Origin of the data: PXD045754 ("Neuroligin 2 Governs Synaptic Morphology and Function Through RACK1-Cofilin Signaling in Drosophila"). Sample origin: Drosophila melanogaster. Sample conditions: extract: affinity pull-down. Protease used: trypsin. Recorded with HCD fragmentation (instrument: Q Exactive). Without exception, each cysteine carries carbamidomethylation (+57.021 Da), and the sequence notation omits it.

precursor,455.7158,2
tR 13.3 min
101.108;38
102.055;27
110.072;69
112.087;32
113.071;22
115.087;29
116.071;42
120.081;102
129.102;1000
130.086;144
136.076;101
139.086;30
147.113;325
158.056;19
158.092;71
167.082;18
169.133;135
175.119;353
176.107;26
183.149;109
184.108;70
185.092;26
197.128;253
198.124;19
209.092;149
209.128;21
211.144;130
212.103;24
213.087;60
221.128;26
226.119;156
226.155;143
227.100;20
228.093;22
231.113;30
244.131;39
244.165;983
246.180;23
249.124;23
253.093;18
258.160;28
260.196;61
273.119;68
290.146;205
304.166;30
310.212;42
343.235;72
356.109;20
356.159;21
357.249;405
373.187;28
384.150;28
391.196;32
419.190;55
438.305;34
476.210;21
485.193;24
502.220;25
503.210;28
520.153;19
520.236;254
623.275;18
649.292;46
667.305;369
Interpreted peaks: K immonium = 101.11 | E immonium = 102.06 | R-17 immonium = 112.09 | F immonium = 120.08 | y(1)-17 = 158.09 | y(1) = 175.12 | b(2)-18 = 226.12 | b(2)-17 = 227.10 | b(2) = 244.13 | y(2)-17 = 273.12 | y(2) = 290.15 | b(3)-18 = 373.19 | b(3) = 391.20 | y(3) = 419.19 | y(4)-18 = 502.22 | y(4)-17 = 503.21 | y(4) = 520.24 | y(5)-18 = 649.29 | y(5) = 667.31
Best hit: DKFTEDR
Match confidence: 98%
Mods: none
Error: -2.4 ppm
Bond coverage: 5 of 6
Organism: Drosophila melanogaster
Observed mass: 909.417 Da
Order not fixed by the main ion series: D1-K2